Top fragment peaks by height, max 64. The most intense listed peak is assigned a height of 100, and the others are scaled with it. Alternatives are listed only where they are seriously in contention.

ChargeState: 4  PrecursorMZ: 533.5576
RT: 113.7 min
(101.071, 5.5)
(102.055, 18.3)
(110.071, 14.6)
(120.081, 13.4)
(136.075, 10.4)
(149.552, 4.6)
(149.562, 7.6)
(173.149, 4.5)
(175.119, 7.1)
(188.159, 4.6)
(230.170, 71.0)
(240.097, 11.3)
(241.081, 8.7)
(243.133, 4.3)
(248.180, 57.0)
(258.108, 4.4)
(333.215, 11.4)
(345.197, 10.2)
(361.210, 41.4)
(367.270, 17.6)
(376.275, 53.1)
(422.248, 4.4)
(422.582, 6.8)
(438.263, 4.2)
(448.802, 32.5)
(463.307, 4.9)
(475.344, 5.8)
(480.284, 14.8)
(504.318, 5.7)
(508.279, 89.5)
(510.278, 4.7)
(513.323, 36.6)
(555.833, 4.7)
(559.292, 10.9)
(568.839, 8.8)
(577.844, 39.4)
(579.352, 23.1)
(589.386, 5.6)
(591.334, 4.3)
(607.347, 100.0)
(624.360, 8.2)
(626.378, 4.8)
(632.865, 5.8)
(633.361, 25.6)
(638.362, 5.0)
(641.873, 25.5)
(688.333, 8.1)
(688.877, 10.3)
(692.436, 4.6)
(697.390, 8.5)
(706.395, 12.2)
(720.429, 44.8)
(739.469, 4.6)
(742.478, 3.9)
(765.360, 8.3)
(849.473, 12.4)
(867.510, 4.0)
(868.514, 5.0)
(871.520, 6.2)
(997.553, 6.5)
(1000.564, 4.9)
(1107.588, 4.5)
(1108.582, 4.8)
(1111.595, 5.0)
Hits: {"(+229.16)-MFVLEQEEYK(+229.16)K(+229.16)": "99%"}
Modifications: a TMT 6/10/11-plex tag on the N-terminus, a TMT 6/10/11-plex tag on K10 and a TMT 6/10/11-plex tag on K11
Molecular formula: C90[13C]12H162N17[15N]3O26S
Bonds covered: 10 of 10
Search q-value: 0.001
Precursor neutral mass: 2130.201 Da
Fragment annotation: immonium Q = 101.071, immonium E = 102.055, immonium F = 120.081, immonium Y = 136.075, cleaved tag = 230.170, int(EQ-H2O) = 240.097, int(LE) = 243.133, int(EQ) = 258.108, a1 = 333.215, b1 = 361.210, y2^2+ = 367.270, y1 = 376.275, y3^2+ = 448.802, a2 = 480.284, y4-H2O^2+ = 504.318, b2 = 508.279, y4^2+ = 513.323, y5-H2O^2+ = 568.839, y5^2+ = 577.844, a3 = 579.352, b3 = 607.347, y6-H2O^2+ = 632.865, y6-NH3^2+ = 633.361, y6^2+ = 641.873, a4 = 692.436, y7-H2O^2+ = 697.390, y7^2+ = 706.395, b4 = 720.429, b5 = 849.473

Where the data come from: Origin (species): Sus scrofa domesticus. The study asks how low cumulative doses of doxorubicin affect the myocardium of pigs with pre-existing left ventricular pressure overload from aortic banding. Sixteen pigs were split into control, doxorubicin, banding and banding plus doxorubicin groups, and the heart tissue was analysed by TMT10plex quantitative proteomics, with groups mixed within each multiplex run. Recorded for this sample: strain: Large White; material: myocardial tissue. The digest was prepared with trypsin. Instrument: Orbitrap Fusion; fragmentation: HCD.